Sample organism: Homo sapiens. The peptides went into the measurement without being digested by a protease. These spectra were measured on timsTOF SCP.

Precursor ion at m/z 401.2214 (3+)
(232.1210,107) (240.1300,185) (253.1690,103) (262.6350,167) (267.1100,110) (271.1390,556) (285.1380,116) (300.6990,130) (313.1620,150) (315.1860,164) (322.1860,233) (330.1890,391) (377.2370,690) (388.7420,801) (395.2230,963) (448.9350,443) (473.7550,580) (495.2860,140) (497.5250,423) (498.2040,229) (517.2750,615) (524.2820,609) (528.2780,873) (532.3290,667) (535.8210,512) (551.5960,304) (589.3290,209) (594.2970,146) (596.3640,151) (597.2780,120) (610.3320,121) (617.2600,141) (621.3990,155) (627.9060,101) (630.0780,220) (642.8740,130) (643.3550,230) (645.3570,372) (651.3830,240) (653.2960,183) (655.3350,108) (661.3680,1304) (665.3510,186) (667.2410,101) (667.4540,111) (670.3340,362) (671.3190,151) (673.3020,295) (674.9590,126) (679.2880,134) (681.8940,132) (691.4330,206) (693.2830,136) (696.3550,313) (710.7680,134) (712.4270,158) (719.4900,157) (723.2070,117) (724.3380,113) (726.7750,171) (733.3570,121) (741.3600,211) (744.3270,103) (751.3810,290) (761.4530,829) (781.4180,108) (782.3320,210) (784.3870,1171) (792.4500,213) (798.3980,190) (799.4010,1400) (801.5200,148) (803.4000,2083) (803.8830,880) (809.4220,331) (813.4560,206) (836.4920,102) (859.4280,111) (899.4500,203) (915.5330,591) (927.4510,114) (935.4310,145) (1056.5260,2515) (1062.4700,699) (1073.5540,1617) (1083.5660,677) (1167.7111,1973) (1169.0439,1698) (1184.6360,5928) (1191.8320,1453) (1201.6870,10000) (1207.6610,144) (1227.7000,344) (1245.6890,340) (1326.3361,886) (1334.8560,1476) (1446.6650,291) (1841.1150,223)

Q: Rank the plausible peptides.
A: KQFHEAWKK
Assignment confidence: 99%

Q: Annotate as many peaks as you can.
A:
- 532.3290: y4
- 661.3680: y5 +E
- 1073.5540: y8 +QFH
- 670.3340: b5
- 741.3600: b6 +A
- 927.4510: b7 +W
- 528.2780: b8²⁺ +K
- 643.3550: y5-H2O
- 322.1860: y5-H2O²⁺
- 781.4180: y6-NH3
- 1056.5260: y8-NH3
- 240.1300: b2-NH3
- 262.6350: b4-NH3²⁺
- 653.2960: b5-NH3
- 724.3380: b6-NH3
- 899.4500: a7
- 395.2230: precursor-H2O³⁺

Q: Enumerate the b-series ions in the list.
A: b5, b6, b7 and b8.